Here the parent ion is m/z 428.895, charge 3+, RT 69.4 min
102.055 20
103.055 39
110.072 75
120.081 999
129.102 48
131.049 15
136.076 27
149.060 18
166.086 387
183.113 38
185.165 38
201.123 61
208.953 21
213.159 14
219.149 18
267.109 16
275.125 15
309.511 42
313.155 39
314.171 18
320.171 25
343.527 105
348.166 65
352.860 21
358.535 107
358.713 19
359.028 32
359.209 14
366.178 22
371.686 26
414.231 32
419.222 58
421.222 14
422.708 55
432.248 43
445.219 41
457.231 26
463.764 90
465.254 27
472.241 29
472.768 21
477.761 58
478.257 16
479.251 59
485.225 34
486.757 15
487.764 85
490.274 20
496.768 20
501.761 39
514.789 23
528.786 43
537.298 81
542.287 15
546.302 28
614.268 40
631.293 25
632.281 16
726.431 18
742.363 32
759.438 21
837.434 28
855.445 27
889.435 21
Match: EVHHQ[Deamidated]KLVFF
P(correct): 0.98
Other candidates: none
Elemental formula: C62H89N15O15; Theoretical neutral mass: 1283.6663 Da; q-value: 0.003; Protein match: Amyloid-beta precursor protein (APP, P05067); Position in protein: 682-691; Species: Homo sapiens; Observed mass: 1283.663 Da
Ion assignments: a1 (102.055), Imm-H (110.072), Imm-F (120.081), y1 (166.086), int LV-CO (185.165), a2 (201.123), int LV (213.159), int HQ[Deamidated] (267.109), int HH (275.125), y2 (313.155), b3-H2O (348.166), y8(3+) (352.860), b3 (366.178), b6-H2O(2+) (371.686), b8-H2O(2+) (477.761), b8-NH3(2+) (478.257), b4-H2O (485.225), y8(2+) (528.786), b5-H2O (614.268), b5 (632.281), b6-H2O (742.363), b7-H2O (855.445)

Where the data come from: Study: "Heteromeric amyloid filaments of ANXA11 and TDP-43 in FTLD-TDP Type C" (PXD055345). In terms of species, the sample is from Homo sapiens. Proteins were subjected to digestion with chymotrypsin. Spectra from Q Exactive Plus, fragmentation method HCD.